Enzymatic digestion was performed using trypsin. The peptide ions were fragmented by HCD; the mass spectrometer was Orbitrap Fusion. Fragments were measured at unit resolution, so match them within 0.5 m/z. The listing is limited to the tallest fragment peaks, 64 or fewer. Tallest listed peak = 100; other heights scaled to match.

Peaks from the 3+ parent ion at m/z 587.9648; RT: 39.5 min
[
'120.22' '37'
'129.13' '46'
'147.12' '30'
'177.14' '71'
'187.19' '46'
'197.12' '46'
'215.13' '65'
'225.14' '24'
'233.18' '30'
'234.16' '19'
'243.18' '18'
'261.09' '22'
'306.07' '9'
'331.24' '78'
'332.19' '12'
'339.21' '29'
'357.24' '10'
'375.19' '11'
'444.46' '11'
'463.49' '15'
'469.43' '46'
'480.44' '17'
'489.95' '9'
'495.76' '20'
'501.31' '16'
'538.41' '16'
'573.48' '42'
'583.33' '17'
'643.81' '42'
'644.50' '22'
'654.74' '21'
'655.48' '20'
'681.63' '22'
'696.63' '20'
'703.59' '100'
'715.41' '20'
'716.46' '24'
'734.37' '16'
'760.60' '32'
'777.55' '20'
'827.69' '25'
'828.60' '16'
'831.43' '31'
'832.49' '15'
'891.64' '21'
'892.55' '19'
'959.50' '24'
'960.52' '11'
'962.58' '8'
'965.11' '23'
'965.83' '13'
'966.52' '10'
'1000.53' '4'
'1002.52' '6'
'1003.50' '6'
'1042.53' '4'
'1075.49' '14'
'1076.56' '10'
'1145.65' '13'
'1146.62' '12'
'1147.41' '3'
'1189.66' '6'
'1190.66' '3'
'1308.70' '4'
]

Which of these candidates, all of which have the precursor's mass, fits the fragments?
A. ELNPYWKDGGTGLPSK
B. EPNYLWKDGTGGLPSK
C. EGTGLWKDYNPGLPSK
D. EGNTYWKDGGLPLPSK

Chosen: A (ELNPYWKDGGTGLPSK). Ion matches (b and y): 17 for A, 11 for B, 9 for C and 7 for D.

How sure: 0.99
Peak identities:
147.12: y1 +K
234.16: y2 +S
331.24: y3 +P
501.31: y5 +GL
831.43: y9
959.50: y10 +K
480.44: y10++
1145.65: y11 +W
573.48: y11++
1308.70: y12 +Y
654.74: y12++
703.59: y13++ +P
469.43: y13+++
760.60: y14++ +N
243.18: b2 +EL
357.24: b3 +N
129.13: y1-H2O
225.14: b2-H2O
339.21: b3-H2O
215.13: a2
716.46: y8 or b13++
832.49: y9 isotope
960.52: y10 isotope
1146.62: y11 isotope